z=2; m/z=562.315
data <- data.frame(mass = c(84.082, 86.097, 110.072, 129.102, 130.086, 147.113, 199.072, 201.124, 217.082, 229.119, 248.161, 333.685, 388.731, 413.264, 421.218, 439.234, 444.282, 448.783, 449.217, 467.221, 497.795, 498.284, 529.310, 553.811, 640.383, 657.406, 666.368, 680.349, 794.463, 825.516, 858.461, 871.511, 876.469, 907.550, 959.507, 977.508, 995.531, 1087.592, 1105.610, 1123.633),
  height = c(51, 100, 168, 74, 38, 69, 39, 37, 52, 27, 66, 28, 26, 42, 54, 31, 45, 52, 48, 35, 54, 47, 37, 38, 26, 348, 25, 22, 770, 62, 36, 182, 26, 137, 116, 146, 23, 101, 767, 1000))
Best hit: ESIHGRPVTK - 99%
PTMs: none
Matched intensity: 48%
Cleavages seen: 7 of 9
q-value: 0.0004
Source protein: Protein FAM13A (FAM13A, O94988)
Organism: Homo sapiens
Measured neutral mass: 1122.615 Da
Matched peaks:
147.113,y(1)
248.161,y(2)
444.282,y(4)
657.406,y(6)
794.463,y(7)
907.550,y(8)
497.795,y(9)(2+)
217.082,b(2)
467.221,b(4)
680.349,b(6)
876.469,b(8)
129.102,y(1)-18
130.086,y(1)-17
640.383,y(6)-17
388.731,y(7)-18(2+)
199.072,b(2)-18
449.217,b(4)-18
858.461,b(8)-18
959.507,b(9)-18
439.234,a(4)
201.124,internal-SI
84.082,imm(K-17)
86.097,imm(L/I)
110.072,imm(H)

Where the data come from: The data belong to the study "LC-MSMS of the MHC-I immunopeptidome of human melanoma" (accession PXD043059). The sample was sourced from Homo sapiens. Sample conditions: extract: MHC class I immunoprecipitated peptides. Peptides analyzed as is, no protease digest. These spectra were measured on orbitrap.